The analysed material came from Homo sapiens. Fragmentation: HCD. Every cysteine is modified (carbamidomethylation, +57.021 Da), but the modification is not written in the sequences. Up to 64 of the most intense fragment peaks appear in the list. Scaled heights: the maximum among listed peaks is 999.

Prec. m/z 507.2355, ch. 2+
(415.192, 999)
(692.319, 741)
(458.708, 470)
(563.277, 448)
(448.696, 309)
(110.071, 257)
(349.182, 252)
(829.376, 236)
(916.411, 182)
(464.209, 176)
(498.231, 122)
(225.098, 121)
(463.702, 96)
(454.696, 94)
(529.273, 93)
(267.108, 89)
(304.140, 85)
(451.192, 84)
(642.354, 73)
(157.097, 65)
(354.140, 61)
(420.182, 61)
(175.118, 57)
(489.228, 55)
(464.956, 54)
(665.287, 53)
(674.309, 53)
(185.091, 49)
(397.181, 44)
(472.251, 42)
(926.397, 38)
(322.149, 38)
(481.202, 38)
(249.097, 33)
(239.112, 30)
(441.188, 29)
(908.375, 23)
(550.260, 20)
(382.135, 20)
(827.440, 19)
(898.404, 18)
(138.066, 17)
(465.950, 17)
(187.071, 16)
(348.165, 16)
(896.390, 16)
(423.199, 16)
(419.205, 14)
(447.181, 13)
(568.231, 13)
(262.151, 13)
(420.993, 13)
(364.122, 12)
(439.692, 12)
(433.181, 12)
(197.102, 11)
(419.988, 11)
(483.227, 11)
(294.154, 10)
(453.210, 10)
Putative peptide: PSHEVDSSR
ID confidence: 99%
Modified residues: none; Monoisotopic mass: 1012.4574 Da; Precursor error: -0.9 ppm; Intensity explained: 81%; Source protein: G-protein coupled receptor 52 (GPR52, Q9Y2T5); Organism: Homo sapiens
Fragment matches: 110.071 -> imm H; 157.097 -> a2+; 175.118 -> y1+; 185.091 -> b2+; 197.102 -> int. SH-CO; 225.098 -> int. SH; 239.112 -> int. HE-CO; 249.097 -> int. HE-H2O; 262.151 -> y2+; 267.108 -> int. HE; 294.154 -> a3+; 304.140 -> b3-H2O+; 322.149 -> b3+; 349.182 -> y3+; 354.140 -> int. SHE; 415.192 -> y7++; 420.182 -> b8++; 423.199 -> a4+; 433.181 -> b4-H2O+; 447.181 -> y4-NH3+; 451.192 -> b4+; 453.210 -> int. SHEV; 458.708 -> y8++; 464.209 -> y4+; 481.202 -> int. HEVD; 498.231 -> precursor-H2O++; 550.260 -> b5+; 563.277 -> y5+; 665.287 -> b6+; 674.309 -> y6-H2O+; 692.319 -> y6+; 829.376 -> y7+; 898.404 -> y8-H2O+; 916.411 -> y8+